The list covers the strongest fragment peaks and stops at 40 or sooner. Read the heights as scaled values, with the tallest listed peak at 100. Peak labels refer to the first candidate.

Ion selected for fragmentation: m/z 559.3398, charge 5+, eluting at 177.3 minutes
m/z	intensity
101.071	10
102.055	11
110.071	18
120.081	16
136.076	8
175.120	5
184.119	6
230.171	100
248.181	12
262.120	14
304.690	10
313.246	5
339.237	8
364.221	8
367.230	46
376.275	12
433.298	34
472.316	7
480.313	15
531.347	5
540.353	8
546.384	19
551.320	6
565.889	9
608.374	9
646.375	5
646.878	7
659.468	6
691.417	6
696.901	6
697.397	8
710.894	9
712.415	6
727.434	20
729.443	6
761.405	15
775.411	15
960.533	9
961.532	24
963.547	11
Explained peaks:
y1 +K(tmt): 376.275
y2 +G: 433.298
y3 +L: 546.384
y4 +L: 659.468
y6^2+ +NK(tmt): 565.889
y14^3+: 691.417
b1 +(tmt)-H: 367.230
b1^2+: 184.119
b2 +L: 480.313
b3 +Q: 608.374
b3^2+: 304.690
b7^2+: 531.347
b9^2+ +N(deam)D: 646.375
b10^2+ +E: 710.894
b11^2+ +E: 775.411
a1: 339.237
Imm-Q: 101.071
Imm-E: 102.055
Imm-H: 110.071
intact tag: 230.171
b9^2+ M+1: 646.878
Matches:
  (tmt)-HLQLAIRN(deam)DEELNK(tmt)LLGK(tmt) | probable
Modifications: a TMT 6/10/11-plex tag on the N-terminus, deamidation on N8, a TMT 6/10/11-plex tag on K14 and a TMT 6/10/11-plex tag on K18
Elemental formula: C116[13C]12H217N30[15N]3O35
Calculated monoisotopic mass: 2791.6528 Da
Cleavages seen: 13 of 17
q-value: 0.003
Observed mass: 2791.663 Da
Residues whose order the peaks leave open: A5-R7, N8-D9, N13-K14

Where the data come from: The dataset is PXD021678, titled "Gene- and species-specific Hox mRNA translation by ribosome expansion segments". Taxon: Mus musculus. Proteins were digested with trypsin. Fragment spectra were generated by HCD and measured on LTQ Orbitrap Elite.